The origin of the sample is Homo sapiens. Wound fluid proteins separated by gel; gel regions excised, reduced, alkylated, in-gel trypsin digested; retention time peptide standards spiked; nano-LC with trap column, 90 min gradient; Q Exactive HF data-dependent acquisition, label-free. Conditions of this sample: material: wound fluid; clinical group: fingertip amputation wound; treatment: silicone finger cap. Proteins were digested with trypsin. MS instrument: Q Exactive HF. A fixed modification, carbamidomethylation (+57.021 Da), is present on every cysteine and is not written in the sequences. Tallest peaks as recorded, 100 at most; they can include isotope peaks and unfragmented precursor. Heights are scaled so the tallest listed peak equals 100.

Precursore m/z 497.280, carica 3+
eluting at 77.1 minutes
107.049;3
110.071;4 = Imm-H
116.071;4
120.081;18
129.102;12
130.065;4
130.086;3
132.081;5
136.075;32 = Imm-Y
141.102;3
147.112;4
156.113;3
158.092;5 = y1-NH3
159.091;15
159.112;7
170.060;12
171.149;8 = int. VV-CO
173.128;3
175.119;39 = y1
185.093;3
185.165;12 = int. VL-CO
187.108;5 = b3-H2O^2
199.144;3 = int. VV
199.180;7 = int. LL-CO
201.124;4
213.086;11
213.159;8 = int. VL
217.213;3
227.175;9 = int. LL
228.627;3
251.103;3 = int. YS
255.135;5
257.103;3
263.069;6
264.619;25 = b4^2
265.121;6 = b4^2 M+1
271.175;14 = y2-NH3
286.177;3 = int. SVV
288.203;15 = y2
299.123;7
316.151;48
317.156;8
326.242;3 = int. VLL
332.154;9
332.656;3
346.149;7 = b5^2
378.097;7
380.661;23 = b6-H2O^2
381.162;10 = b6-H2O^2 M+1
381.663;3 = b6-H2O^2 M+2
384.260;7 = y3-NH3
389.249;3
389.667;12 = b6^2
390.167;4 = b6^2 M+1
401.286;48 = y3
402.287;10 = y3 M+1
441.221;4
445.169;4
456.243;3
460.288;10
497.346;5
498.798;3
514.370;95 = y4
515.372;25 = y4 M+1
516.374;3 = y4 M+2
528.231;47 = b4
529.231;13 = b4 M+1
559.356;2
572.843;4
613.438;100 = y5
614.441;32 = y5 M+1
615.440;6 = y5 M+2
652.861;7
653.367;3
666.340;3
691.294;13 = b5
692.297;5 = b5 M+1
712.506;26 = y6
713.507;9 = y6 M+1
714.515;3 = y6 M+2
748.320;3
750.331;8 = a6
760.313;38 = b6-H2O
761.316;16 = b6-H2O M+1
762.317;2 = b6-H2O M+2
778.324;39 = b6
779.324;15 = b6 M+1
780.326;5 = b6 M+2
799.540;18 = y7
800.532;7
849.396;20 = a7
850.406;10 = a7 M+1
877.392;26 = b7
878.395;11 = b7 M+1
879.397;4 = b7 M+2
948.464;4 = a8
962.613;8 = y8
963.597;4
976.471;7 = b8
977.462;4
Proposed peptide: RHPDYSVVLLLR with a sodium ion in place of a proton (+21.982 Da) (unlocalised)
Match confidence: strong, 90%
Runners-up: -
Protein match: Albumin (ALB, P02768)